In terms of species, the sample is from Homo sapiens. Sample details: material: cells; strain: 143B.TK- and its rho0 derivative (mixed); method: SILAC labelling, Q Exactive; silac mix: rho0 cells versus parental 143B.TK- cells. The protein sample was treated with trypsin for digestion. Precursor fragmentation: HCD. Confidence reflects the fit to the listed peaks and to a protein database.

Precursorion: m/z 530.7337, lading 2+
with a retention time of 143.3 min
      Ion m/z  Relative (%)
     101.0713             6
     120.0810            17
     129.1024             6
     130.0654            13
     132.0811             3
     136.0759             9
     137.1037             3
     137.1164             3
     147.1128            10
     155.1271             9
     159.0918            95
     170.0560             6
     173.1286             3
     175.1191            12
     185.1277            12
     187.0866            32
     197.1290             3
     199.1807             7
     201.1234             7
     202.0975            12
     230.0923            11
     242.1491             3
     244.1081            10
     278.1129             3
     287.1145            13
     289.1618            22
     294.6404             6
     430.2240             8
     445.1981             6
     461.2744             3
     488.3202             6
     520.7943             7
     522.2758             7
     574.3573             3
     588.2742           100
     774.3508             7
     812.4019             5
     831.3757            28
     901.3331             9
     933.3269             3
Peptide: [Carbamyl]-WGWPSDNR
Certainty: 99%
Also possible: nothing close
Mods: carbamylation on the N-terminus
Monoisotopic mass: 1059.4522 Da
Matched intensity: 61%
Bond coverage: 5 of 7
Precursor neutral mass: 1059.453 Da
Residues the ladder does not order: P4-D6
Assignments:
ion	m/z
immonium W	159.0918
y1+	175.1191
a1+	202.0975
b1+	230.0923
int(GW)	244.1081
b2+	287.1145
y2+	289.1618
y5++	294.6404
a3+	445.1981
y5+	588.2742
y6+	774.3508
y7+	831.3757